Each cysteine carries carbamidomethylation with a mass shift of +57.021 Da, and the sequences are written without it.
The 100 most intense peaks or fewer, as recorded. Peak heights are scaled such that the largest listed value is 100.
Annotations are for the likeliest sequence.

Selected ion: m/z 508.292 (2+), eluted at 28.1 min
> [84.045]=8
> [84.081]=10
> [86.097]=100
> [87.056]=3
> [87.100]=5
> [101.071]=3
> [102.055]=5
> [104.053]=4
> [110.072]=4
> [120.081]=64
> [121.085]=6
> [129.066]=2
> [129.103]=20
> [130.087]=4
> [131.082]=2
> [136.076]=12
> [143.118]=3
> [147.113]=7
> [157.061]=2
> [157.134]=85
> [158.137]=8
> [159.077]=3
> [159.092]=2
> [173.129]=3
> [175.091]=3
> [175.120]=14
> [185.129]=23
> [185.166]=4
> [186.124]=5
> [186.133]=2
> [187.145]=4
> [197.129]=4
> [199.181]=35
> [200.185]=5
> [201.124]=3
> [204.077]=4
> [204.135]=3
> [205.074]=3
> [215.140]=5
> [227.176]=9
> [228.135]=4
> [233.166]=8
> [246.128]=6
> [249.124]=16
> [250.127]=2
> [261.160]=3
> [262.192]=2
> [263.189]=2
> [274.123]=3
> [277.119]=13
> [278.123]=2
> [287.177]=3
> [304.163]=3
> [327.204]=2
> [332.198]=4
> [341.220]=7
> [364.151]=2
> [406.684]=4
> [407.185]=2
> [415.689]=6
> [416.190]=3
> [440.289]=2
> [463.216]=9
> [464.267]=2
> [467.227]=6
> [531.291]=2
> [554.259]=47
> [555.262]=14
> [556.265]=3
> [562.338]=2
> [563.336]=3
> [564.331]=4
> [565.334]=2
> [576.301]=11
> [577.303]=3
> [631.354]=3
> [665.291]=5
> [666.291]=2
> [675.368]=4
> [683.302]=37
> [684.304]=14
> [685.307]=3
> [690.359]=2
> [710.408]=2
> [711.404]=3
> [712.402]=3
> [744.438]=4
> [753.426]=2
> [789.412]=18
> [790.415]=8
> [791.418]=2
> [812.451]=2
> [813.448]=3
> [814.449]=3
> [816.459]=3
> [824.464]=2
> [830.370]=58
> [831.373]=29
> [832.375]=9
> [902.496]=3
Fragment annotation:
mz,ion
147.113,y1 +K
204.135,y2 +G
463.216,y5 +GSD
576.301,y6 +L
675.368,y7 +V
789.412,y8 +N
902.496,y9 +I
227.176,b2 +II
341.220,b3 +N
440.289,b4 +V
812.451,b8
129.103,y1-18
130.087,y1-17
186.124,y2-18
199.181,a2
327.204,internal INV
84.081,Imm-K-17
86.097,Imm-L/I
87.056,Imm-N
87.100,Imm-L/I M+1
200.185,a2 M+1
577.303,y6 M+1
790.415,y8 M+1
791.418,y8 M+2
Candidates, best first:
1. IINVLGSDGK, 99%
PTMs: none; Elemental formula: C44H78N12O15; Theoretical neutral mass: 1014.5710 Da; Share of listed intensity explained: 30%; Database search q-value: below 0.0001; Precursor neutral mass: 1014.569 Da
Another precursor seems to contribute: ALFESYER, charge 2, m/z 507.75; its peaks: y1 175.120, b2 185.129, y2 304.163, b3 332.198, y3 467.227, y4 554.259, y5 683.302, y6 830.370

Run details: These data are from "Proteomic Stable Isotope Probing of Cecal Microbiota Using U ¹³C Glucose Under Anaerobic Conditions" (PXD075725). Sample details: organism: mouse cecal microbiota; treatment: 100% U-13C glucose labelling; medium: deoxygenated M9 medium with 0.3 g/L sodium thioglycolate; setting: anaerobic incubation. The proteins underwent trypsin digestion. Run on Orbitrap Fusion Lumos, fragmented with HCD.